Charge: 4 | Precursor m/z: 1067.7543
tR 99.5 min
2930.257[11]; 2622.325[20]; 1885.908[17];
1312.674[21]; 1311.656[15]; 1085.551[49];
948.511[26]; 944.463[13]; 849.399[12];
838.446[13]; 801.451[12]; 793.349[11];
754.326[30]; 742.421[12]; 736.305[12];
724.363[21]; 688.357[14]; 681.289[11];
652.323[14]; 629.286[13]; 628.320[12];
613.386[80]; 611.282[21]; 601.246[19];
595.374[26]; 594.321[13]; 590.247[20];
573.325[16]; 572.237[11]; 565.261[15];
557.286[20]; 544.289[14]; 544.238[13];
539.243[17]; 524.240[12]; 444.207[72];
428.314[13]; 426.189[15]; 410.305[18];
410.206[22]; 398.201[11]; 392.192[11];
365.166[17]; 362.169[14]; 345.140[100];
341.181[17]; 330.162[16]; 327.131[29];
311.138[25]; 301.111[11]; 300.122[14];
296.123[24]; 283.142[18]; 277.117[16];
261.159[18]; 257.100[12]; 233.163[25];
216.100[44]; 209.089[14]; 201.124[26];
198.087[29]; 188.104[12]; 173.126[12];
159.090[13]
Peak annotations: 345.140 [b3], 444.207 [b4], 216.100 [b2], 754.326 [b6], 327.131 [b3-18], 198.087 [b2-18], 948.511 [y9], 410.206 [int(VYF)], 590.247 [b5-17], 1885.908 [y17], 573.325 [y6], 330.162 [int(TEV)], 1311.656 [y12], 688.357 [y7], 188.104 [a2], 801.451 [y8], 849.399 [b7-18], 301.111 [int(DAN)], 793.349 [int(PQYFEQ)]
Proposed peptide: NTEVYFILSSALHDPQYFEQPDTFNPEHFLDANGALK, good
Precursor mass error: -6.9 ppm | Matched intensity: 38% | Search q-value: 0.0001 | Protein: Cytochrome P450 2B3 (Cyp2b3, P13107) | Position in protein: 385-421 | Protein's organism: Rattus norvegicus | Neutral mass: 4266.988 Da | Order taken from the database: N1-T2, Y5-F6, I7-Q20, P21-N25, P26-H28, A32-K37

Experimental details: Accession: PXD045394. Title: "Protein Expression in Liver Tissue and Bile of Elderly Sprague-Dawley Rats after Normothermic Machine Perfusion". The biological source of the sample is Rattus norvegicus. The peptides come from proteins digested with trypsin. Measurements were performed with impact II as the instrument.